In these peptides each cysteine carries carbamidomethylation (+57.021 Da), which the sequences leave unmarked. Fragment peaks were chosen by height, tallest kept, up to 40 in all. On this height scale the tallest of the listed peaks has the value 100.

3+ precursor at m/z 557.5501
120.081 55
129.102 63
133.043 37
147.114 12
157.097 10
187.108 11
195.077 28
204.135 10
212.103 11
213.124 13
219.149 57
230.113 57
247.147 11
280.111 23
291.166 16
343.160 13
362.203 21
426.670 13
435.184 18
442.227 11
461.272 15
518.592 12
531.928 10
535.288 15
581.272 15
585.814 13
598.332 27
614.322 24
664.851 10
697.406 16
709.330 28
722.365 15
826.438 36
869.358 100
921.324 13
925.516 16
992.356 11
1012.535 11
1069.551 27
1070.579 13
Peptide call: GVCFTNASCDDHCK (fairly high)
Molecular formula: C65H99N21O25S3 | Calculated monoisotopic mass: 1669.6283 Da | Mass error: +0.1 ppm | Matched intensity: 22% | Backbone bonds with an ion: 4 of 13 | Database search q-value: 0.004 | Observed mass: 1669.628 Da
Peak labels: y1 +K = 147.114, y7 = 921.324, y8 +A = 992.356, b2 +GV = 157.097, a2 = 129.102, F immonium = 120.081, C(cam) immonium = 133.043
Probably co-isolated: TQNTGTGSVEVHVASGK (3+), giving y2 = 204.135, b2 = 230.113, y3 = 291.166, y4 = 362.203, y5 = 461.272, y6 = 598.332, y8 = 826.438, y9 = 925.516

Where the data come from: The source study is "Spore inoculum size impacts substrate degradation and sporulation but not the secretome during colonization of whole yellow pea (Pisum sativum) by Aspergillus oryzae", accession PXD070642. The study covers Lathyrus oleraceus and Aspergillus oryzae RIB40. Sample details: material: aqueous extract of colonized pea; time: 7 days; medium: whole yellow pea (solid-state fermentation). Digestion enzyme: trypsin. The spectra were recorded on Orbitrap Exploris 480.